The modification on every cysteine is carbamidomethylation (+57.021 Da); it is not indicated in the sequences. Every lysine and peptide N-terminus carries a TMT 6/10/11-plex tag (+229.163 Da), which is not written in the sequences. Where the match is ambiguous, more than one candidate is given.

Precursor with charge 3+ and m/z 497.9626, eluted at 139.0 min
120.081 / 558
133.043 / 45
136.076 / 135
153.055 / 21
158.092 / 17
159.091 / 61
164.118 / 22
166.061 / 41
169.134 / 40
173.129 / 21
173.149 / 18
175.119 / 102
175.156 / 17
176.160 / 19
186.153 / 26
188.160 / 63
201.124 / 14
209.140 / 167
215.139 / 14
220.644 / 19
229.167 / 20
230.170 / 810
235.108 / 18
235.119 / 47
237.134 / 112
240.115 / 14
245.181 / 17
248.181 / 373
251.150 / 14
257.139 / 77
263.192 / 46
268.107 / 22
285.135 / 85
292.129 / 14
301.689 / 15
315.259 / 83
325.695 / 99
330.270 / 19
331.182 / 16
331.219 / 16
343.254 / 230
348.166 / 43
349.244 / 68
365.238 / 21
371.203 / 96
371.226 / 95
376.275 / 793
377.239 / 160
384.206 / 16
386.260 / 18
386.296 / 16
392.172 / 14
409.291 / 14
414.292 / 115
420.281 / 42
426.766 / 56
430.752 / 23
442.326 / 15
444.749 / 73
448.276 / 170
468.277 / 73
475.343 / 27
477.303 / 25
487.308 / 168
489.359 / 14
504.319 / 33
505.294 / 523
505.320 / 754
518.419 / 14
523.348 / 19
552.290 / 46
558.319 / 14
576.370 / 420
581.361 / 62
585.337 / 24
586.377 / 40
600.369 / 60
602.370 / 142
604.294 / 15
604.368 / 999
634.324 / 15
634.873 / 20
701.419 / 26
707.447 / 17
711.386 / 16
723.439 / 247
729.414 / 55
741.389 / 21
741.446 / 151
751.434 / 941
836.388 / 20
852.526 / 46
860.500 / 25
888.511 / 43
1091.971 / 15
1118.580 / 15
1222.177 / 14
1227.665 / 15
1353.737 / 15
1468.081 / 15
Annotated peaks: {"y1 +K": 376.275, "y2 +E": 505.320, "y4 +HV": 741.446, "y4++": 371.226, "y5 +F": 888.511, "y8++ +AGV": 558.319, "b1 +F": 377.239, "b2 +A": 448.276, "b3 +G": 505.294, "b4 +V": 604.368, "b5 +F": 751.434, "b6++ +H": 444.749, "y2-H2O": 487.308, "y3-H2O": 586.377, "y4-H2O": 723.439, "a1": 349.244, "a2": 420.281, "a3": 477.303, "a4": 576.370, "int HV-CO": 209.140, "int HV": 237.134, "int FH-CO": 257.139, "int FH": 285.135, "int VFH": 384.206, "immonium F": 120.081, "cleaved tag": 230.170}
ID: FAGVFHVEK
Confidence: 99%
Modified residues: only the fixed ones
Theoretical neutral mass: 1490.8651 Da
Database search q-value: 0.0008
Species: Homo sapiens
Order taken from the database: none

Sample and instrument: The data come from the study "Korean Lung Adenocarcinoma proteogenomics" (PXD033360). The sample comes from Homo sapiens. enzyme=trypsin. Spectra were recorded on Q Exactive using HCD fragmentation.